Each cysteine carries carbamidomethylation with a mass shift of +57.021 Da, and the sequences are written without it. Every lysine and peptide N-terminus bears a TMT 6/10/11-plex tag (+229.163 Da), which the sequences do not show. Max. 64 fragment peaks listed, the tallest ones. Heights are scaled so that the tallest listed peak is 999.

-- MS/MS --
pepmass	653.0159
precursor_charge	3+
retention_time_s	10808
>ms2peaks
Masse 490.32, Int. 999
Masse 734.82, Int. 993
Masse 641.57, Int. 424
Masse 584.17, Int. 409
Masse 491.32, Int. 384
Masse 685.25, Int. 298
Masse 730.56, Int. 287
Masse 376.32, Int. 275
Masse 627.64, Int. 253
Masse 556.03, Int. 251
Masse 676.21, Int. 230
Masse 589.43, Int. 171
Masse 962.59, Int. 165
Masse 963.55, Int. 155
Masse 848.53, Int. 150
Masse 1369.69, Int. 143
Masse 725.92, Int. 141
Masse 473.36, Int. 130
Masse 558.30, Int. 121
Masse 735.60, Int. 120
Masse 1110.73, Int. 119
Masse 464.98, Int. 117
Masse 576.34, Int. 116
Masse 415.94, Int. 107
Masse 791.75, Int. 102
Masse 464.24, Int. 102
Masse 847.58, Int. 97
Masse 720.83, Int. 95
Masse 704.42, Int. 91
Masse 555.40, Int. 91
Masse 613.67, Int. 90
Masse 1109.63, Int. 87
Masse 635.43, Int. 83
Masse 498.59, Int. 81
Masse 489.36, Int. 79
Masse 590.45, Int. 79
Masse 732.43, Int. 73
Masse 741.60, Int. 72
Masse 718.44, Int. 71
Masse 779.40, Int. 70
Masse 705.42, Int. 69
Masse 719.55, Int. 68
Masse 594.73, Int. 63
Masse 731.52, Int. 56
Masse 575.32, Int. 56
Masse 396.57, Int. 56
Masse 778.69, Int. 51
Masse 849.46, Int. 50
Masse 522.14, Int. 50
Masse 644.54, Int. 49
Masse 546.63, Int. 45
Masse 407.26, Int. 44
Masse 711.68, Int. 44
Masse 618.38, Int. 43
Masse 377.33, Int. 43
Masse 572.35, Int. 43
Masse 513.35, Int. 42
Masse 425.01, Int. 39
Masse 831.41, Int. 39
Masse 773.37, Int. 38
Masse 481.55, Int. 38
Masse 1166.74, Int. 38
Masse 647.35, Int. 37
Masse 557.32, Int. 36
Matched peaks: 376.32 -> y1, 490.32 -> y2, 589.43 -> y3, 704.42 -> y4, 848.53 -> y6, 425.01 -> y6^2, 498.59 -> y7^2, 1110.73 -> y8, 556.03 -> y8^2, 718.44 -> b4, 847.58 -> b5, 962.59 -> b6, 1109.63 -> b7, 555.40 -> b7^2, 1166.74 -> b8, 584.17 -> b8^2, 627.64 -> b9^2, 685.25 -> b10^2, 734.82 -> b11^2, 791.75 -> b12^2, 572.35 -> y3-NH3, 415.94 -> y6-H2O^2, 489.36 -> y7-H2O^2, 741.60 -> y11-H2O^2, 618.38 -> b9-H2O^2, 377.33 -> y1 13C, 491.32 -> y2 13C, 590.45 -> y3 13C, 849.46 -> y6 13C
Putative peptide: VEFLEDFGSDVNK
Estimated probability: 99%
Molecular formula: C83[13C]8H139N17[15N]2O28; Precursor mass error: +0.6 ppm; Bonds covered: 9 of 12; Organism: Homo sapiens; Observed mass: 1956.026 Da

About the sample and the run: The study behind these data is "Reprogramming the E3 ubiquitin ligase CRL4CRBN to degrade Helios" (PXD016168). Sample organism: Homo sapiens. The sample: run type: fraction series; strain: Jurkat; material: cells; health: T-cell acute lymphoblastic leukemia cell line; time: 4 hours; tmt channels: vehicle (DMSO) x3, ALV1 1 µM, ALV2 1 µM; fraction: 16. Digest: trypsin. Which instrument and fragmentation? Orbitrap Fusion Lumos and CID. MS2 resolution: low (0.5 m/z tolerance).